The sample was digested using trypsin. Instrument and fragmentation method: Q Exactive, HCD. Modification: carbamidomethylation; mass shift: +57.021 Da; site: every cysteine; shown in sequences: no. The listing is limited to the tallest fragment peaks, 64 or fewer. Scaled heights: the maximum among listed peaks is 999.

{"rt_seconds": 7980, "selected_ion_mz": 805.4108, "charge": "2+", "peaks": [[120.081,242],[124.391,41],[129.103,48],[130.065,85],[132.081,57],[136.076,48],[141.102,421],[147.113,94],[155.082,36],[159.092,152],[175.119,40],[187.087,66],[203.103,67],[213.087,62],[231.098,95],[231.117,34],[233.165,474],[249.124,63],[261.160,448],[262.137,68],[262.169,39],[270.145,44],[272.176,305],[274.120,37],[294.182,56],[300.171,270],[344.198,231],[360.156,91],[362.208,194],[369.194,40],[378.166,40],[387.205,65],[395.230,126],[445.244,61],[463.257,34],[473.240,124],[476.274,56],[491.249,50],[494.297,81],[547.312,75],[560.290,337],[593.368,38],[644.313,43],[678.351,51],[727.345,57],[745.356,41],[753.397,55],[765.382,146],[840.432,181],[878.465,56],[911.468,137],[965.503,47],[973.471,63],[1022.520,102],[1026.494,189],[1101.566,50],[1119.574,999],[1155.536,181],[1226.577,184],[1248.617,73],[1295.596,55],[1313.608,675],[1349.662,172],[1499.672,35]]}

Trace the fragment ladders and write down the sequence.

The precursor at m/z 805.4108 with charge 2+ has a neutral mass of 1608.807 Da.

Reading the y ions from the C-terminus, with water plus a proton (19.018) as the start:
y1 147.113: +128.095 = K
y2 262.137: +115.024 = D
y4 476.274: +214.137 = maybe L/I + T; order not shown
y5 547.312: +71.038 = A
y6 678.351: +131.039 = M
y7 765.382: +87.031 = S
y8 878.465: +113.083 = L/I
y9 965.503: +87.038 = S
y10 1022.520: +57.017 = G
y11 1119.574: +97.054 = P
y12 1248.617: +129.043 = E
y13 1349.662: +101.045 = T
MH+ - last y ion: 260.15 = maybe F + L/I; order not shown

b-ion series, N-terminus onward, starting at 1.007 (a proton):
b2 261.160: +260.153 = maybe F + L/I; order not shown
b3 362.208: +101.048 = T
b4 491.249: +129.041 = E

Together the steps give <gap 260.153>TEPGSLSMA<gap 214.137>DK, with each open stretch written as its mass. L = Leu or Ile.

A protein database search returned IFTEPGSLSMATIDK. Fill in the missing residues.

Gap 260.153 -> IF (260.152)
Gap 214.137 -> TI (214.132)
Peptide mass: 1608.807 Da (calculated).

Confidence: very high
Ion assignments: 147.113 y1, 262.137 y2, 476.274 y4, 547.312 y5, 678.351 y6, 765.382 y7, 878.465 y8, 965.503 y9, 1022.520 y10, 1119.574 y11, 560.290 y11^2, 1248.617 y12, 1349.662 y13, 261.160 b2, 362.208 b3, 491.249 b4, 129.103 y1-H2O, 1101.566 y11-H2O, 344.198 b3-H2O, 473.240 b4-H2O, 233.165 a2, 463.257 a4, 155.082 PG internal, 203.103 TE-CO internal, 213.087 TE-H2O internal, 231.098 TE internal, 249.124 FT internal, 360.156 FTE-H2O internal, 378.166 FTE internal, 120.081 imm. F